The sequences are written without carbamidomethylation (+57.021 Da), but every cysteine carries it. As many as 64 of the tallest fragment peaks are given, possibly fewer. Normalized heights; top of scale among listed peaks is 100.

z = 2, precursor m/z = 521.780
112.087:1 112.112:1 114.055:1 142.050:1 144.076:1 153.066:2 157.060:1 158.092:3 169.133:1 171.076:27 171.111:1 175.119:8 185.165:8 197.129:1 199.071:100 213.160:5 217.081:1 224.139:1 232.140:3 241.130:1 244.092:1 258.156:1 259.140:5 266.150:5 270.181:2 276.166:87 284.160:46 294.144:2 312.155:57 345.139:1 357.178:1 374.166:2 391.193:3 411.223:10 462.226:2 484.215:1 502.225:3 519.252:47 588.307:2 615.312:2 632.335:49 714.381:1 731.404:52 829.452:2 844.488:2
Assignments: 731.404 y(6), 844.488 y(7), 199.071 b(2), 312.155 b(3), 714.381 y(6)-NH3, 294.144 b(3)-H2O, 171.076 a(2), 284.160 a(3), 112.087 Imm-R-NH3
Interpretation: (pyro)-QSLIEDARK - 55% or another sequence or form - 45%

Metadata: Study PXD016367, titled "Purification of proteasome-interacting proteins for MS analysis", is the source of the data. Sampled organism(s): Homo sapiens. Experimental condition: strain: HCT116; material: cells; genotype: PSMD6-EGFP-3xFLAG knock-in (homozygous); treatment: formaldehyde cross-linking 0.2%; extract: anti-FLAG pull-down, FLAG peptide elution. The protein sample was treated with trypsin for digestion. Precursors were fragmented using HCD; instrument: Q Exactive.